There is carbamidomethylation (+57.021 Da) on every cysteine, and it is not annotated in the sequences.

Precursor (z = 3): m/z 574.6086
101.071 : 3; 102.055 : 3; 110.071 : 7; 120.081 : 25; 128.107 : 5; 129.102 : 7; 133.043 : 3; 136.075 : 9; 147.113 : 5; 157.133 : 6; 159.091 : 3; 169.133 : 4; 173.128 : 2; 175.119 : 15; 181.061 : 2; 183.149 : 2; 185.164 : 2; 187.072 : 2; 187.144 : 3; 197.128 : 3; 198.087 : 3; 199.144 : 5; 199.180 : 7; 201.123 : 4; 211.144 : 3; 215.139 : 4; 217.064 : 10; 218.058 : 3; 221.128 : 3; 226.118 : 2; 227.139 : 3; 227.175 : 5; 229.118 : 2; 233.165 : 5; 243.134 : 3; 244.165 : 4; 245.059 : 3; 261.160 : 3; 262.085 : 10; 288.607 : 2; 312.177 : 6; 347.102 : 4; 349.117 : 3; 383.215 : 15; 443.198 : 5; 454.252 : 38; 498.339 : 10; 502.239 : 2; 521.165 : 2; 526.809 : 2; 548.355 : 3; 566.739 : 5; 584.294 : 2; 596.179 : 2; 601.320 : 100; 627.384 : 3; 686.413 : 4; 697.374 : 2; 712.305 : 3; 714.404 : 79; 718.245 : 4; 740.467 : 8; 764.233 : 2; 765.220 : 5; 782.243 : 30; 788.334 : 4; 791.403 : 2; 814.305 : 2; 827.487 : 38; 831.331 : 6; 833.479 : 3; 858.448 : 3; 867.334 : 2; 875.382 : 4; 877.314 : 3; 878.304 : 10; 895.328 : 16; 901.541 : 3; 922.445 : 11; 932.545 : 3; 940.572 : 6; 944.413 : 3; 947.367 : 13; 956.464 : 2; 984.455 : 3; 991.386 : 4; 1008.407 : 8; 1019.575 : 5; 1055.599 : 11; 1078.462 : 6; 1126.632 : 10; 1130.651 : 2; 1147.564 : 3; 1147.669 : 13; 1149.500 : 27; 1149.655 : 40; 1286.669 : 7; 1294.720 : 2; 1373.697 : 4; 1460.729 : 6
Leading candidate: M[+15.9949]NSSCADILLFAAHR
Match confidence: confident
PTMs: oxidation on M1
Monoisotopic mass: 1720.8025 Da
Bonds covered: 13 of 14
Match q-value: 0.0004
Neutral mass: 1720.804 Da
Order not fixed by the main ion series: M1-N2
Assigned peaks: 175.119 y1 +R | 312.177 y2 +H | 383.215 y3 +A | 454.252 y4 +A | 601.320 y5 +F | 714.404 y6 +L | 827.487 y7 +L | 940.572 y8 +I | 1055.599 y9 +D | 1126.632 y10 +A | 1286.669 y11 +C | 1373.697 y12 +S | 1460.729 y13 +S | 262.085 b2 +M[+15.9949]N | 349.117 b3 +S | 596.179 b5 +SC | 782.243 b7 +AD | 895.328 b8 +I | 1008.407 b9 +L | 584.294 y5-NH3 | 697.374 y6-NH3 | 198.087 b2-CH4SO | 245.059 b2-NH3 | 718.245 b7-CH4SO | 764.233 b7-H2O | 765.220 b7-NH3 | 831.331 b8-CH4SO | 877.314 b8-H2O | 878.304 b8-NH3 | 944.413 b9-CH4SO | 991.386 b9-NH3 | 867.334 a8 | 187.072 internal-AD | 199.180 internal-IL-CO | 201.123 internal-DI-CO | 227.175 internal-IL | 229.118 internal-DI | 233.165 internal-LF-CO | 261.160 internal-LF | 347.102 internal-CAD | 110.071 Imm-H | 120.081 Imm-F | 133.043 Imm-C(cam)

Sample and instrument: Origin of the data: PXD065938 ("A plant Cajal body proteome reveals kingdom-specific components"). Sample species: Nicotiana benthamiana. Recorded for this sample: material: leaf nuclear fractions and isolated Cajal bodies; extract: fluorescence-activated sorted nuclei and particles, crosslink reversed; method: label-free, Orbitrap Exploris 480, top20 HCD; pooled peak list. The proteins underwent trypsin digestion. Processing: isotope clusters collapsed and converted to charge 1; other peaks left as measured.